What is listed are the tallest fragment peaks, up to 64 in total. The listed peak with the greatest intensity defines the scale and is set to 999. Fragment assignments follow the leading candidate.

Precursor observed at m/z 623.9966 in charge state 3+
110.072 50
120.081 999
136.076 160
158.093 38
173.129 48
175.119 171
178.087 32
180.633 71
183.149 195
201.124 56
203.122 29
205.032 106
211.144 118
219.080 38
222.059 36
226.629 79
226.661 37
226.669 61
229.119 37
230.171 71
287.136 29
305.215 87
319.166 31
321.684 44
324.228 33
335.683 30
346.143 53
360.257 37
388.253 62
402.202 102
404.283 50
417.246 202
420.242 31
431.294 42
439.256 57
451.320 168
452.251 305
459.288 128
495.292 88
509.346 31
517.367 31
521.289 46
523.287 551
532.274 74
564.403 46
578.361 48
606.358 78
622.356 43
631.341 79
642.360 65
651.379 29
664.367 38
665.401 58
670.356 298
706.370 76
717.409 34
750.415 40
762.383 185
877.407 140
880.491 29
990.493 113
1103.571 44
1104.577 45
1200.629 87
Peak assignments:
ion	m/z
y1	175.12
y3	417.25
y4	532.27
y5	631.34
y6	762.38
y7	877.41
y8	990.49
y9	1103.57
y10	1200.63
b1	452.25
b2	523.29
b3	670.36
b5	880.49
y1-NH3	158.09
y2-NH3	287.14
b2-CH4SO	459.29
b3-CH4SO	606.36
a2	495.29
a3	642.36
int(PL-CO)	183.15
int(LD-CO)	201.12
int(PL)	211.14
int(LD)	229.12
int(PLL)	324.23
int(DMV)	346.14
int(PLLD)	439.26
immonium F	120.08
tag ion	305.22
y9 M+1	1104.58
Candidates, best first:
  (tmtpro)-M(ox)AFPLLDMVDLER | 0.99
Elemental formula: C77[13C]7H137N17[15N]2O24S2
Monoisotopic mass: 1868.9701 Da
Mass error: -1.1 ppm
Bond coverage: 11 of 12
Organism: Homo sapiens
Precursor neutral mass: 1868.968 Da
Stretches of unproven order: L11-E12

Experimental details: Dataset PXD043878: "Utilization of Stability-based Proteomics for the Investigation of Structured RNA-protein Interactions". The analysed material came from Homo sapiens. Recorded for this sample: strain: LNCaP; material: nuclear lysate. The proteins were cleaved with trypsin. Instrument and fragmentation method: Orbitrap Exploris 480, HCD.